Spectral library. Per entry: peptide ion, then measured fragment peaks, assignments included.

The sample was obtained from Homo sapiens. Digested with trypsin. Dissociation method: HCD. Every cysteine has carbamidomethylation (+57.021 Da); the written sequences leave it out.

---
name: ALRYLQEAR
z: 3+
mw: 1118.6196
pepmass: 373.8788
mz: [129.102,136.075,157.133,158.092,175.118,225.195,226.154,229.129,238.652,246.155,253.165,259.676,287.006,295.193,337.197,341.228,357.067,357.187,405.258,450.279,452.259,454.252,459.742,468.257,476.296,485.243,486.229,502.778,503.255,504.298,516.284,518.344,524.797,589.380,616.336,617.375,634.399,762.377,779.401,907.497]
height: [31,19,34,16,37,8,12,10,9,91,7,8,15,100,12,30,22,12,15,8,8,10,30,45,11,9,47,27,52,19,40,8,32,16,20,22,7,8,52,8]
assignment: [null,"imm Y","a2","y1-17","y1",null,null,"y2-17",null,"y2",null,null,null,null,null,"b3",null,"y3-18",null,null,null,null,"y7-17^2","y7^2",null,"y4-18","y4-17",null,"y4",null,"y8-17^2",null,"y8^2","a5","y5","b5",null,"y6-17","y6",null]
Chance of being right: 99%

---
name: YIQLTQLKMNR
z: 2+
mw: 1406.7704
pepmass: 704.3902
mz: [136.075,175.118,197.127,214.154,225.122,230.112,242.149,249.159,277.153,289.160,325.185,343.196,355.233,383.226,405.211,420.200,445.746,454.225,502.287,518.295,548.296,557.311,557.806,566.317,601.335,619.344,622.859,661.379,695.386,695.880,772.407,789.436,873.462,890.483,985.562,986.545,1003.568,1113.616,1114.603,1131.627]
height: [44,9,5,10,3,5,18,100,32,9,6,7,3,3,59,27,9,3,9,8,35,35,56,42,4,6,19,28,7,15,6,42,8,96,3,6,73,5,17,74]
assignment: ["imm Y","y1",null,"int IQ-28",null,"int TQ","int IQ","a2","b2","y2","int QLT-18","int QLT","int IQL",null,"b3","y3","y7^2",null,"y8^2","b4","y4","y9-18^2","y9-17^2","y9^2","b5-18","b5","y10^2","y5","precursor-18^2","precursor-17^2","y6-17","y6","y7-17","y7","y8-18","y8-17","y8","y9-18","y9-17","y9"]
Chance of being right: 99%

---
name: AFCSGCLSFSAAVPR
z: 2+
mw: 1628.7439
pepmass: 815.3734
mz: [175.118,191.117,219.112,248.069,272.171,282.119,305.090,371.239,373.696,379.142,436.718,438.218,442.274,452.214,501.238,513.314,515.232,582.762,600.345,631.810,632.310,664.346,731.318,747.416,761.384,834.445,871.367,947.530,970.446,1009.923,1010.397,1027.459,1107.561,1164.565,1220.670,1237.691,1251.612,1262.602,1263.601,1411.644]
height: [19,27,16,11,73,10,12,20,26,19,29,23,14,11,15,14,12,17,36,13,14,11,13,42,11,100,22,59,12,19,17,50,33,80,13,13,82,13,18,26]
assignment: ["y1","a2","b2","int CS","y2",null,"int CSG","y3",null,"b3",null,null,"y4",null,null,"y5",null,null,"y6",null,null,null,null,"y7",null,"y8",null,"y9",null,null,null,null,"y10",null,null,null,"y12",null,null,"y13"]
Chance of being right: 99%